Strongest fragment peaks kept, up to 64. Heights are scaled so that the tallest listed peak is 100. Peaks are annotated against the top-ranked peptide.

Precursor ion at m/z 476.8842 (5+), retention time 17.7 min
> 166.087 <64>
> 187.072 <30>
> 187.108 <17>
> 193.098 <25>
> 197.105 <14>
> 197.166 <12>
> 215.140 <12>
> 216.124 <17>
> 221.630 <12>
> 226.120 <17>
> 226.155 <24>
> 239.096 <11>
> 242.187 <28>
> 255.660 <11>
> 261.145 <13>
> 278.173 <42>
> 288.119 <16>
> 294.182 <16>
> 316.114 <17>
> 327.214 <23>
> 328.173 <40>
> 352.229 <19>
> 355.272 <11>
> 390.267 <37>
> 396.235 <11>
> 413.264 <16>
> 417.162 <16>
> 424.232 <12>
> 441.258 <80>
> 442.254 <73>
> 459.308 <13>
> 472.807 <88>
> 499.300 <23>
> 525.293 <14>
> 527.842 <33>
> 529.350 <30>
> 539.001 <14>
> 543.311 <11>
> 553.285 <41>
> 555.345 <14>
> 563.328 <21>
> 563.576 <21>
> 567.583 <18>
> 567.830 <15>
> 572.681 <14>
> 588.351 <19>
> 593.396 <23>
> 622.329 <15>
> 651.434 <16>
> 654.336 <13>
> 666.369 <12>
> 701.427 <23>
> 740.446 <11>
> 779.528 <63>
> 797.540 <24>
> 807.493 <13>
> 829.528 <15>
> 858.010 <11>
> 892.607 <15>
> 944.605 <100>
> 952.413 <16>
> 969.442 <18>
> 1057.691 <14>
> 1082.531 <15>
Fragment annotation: y1 +F at 166.09, y2 +K at 294.18, y8 at 944.61, y8++ at 472.81, y9 +I at 1057.69, y9++ at 529.35, y10++ +K at 593.40, y14++ at 807.49, y15++ +T at 858.01, b3 +IGR at 327.21, b4 +N at 441.26, b6 +PQ at 666.37, b10 at 1082.53, b4-NH3 at 424.23, b5-NH3++ at 261.15, a4 at 413.26, internal TGE at 288.12, internal GEE at 316.11, internal GRN at 328.17, internal IKI at 355.27, internal TGEE at 417.16, internal PAKRVV at 651.43
Leading candidate: IGRNPQTGEEIKIPAKRVVKF - confident, 99%
PTMs: none
Calculated monoisotopic mass: 2379.3750 Da
Mass error: +4.0 ppm
Bond coverage: 10 of 20
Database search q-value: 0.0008
Protein match: Viral histone-like protein (hupB, A0A0K2GIF8)
Taxon: Nitrospira moscoviensis
Stretches of unproven order: I1-R3, P5-Q6, G8-E10, P14-V19

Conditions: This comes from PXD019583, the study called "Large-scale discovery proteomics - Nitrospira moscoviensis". Sample origin: Nitrospira moscoviensis. Experimental condition: strain: M-1; genome: NZ_CP011801.1; material: cells; medium: NOB mineral salts medium with nitrite; setting: membrane bioreactor, steady state; extract: membrane protein fraction (DDM solubilised). The peptides come from proteins digested with chymotrypsin. For these measurements the instrument was Q Exactive.